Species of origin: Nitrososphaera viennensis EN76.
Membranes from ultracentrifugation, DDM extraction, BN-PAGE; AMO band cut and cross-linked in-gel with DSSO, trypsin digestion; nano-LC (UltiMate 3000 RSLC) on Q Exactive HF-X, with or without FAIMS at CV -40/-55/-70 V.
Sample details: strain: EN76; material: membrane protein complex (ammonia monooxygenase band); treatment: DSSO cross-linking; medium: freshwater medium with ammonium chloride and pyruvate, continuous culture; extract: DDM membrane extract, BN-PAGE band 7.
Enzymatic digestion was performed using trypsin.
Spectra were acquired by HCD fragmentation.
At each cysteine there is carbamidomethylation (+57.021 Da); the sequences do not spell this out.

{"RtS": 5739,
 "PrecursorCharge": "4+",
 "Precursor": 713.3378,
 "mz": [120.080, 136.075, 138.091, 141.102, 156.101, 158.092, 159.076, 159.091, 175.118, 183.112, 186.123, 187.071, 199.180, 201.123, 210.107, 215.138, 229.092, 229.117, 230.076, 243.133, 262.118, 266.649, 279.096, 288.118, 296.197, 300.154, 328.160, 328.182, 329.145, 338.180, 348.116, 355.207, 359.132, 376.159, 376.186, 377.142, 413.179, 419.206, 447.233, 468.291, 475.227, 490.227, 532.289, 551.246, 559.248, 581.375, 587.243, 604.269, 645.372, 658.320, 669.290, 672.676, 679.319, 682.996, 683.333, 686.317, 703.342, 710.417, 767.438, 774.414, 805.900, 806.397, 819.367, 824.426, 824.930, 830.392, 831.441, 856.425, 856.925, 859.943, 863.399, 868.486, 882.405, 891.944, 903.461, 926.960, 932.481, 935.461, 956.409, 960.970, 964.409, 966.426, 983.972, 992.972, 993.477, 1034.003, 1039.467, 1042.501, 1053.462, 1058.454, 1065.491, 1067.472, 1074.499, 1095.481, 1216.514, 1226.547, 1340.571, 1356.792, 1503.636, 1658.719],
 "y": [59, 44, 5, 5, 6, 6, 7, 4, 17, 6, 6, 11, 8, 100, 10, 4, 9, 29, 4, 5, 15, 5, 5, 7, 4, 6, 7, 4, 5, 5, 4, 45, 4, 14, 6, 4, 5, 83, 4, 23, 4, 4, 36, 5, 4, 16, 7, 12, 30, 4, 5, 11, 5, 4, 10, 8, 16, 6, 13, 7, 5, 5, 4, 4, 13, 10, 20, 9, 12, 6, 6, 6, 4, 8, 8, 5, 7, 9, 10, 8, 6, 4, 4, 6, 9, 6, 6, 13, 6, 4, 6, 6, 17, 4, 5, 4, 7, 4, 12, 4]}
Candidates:
* DIFNNVYDSATFRDPYTGEIIPM(+15.99)R (99%)
Modified residues: oxidation on M23; Theoretical neutral mass: 2849.3330 Da; Mass error: -3.8 ppm; Intensity explained: 77%; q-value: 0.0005; Order not fixed by the main ion series: D1-I2, F12-Y16, P22-M23
Fragment assignments: imm(F) 120.080; imm(Y) 136.075; y1-NH3 158.092; int. SA 159.076; y1 175.118; int. GE 187.071; a2 201.123; y3(2+) 210.107; int. EI-CO 215.138; int. NN 229.092; b2 229.117; int. EI 243.133; int. FN 262.118; y4(2+) 266.649; int. YD 279.096; int. TGE 288.118; int. GEI 300.154; int. NNV 328.160; y3-CH4SO 355.207; int. FNN 376.159; b3 376.186; y3 419.206; y4-CH4SO 468.291; int. FNNV 475.227; b4 490.227; y4 532.289; y5-CH4SO 581.375; b5-NH3 587.243; b5 604.269; y5 645.372; b6-NH3 686.317; b6 703.342; y6-CH4SO 710.417; y7-CH4SO 767.438; y6 774.414; y13(2+) 805.900; y13(2+) M+1 806.397; y14-CH4SO(2+) 824.426; y7 831.441; y14(2+) 856.425; y14(2+) M+1 856.925; y15-CH4SO(2+) 859.943; y8-CH4SO 868.486; y15(2+) 891.944; y16-CH4SO(2+) 903.461; y8 932.481; y16(2+) 935.461; y17-CH4SO(2+) 960.970; b8-NH3 964.409; y17-H2O(2+) 983.972; y17(2+) 992.972; y17(2+) M+1 993.477; y18-CH4SO(2+) 1042.501; y18-H2O(2+) 1065.491; y18(2+) 1074.499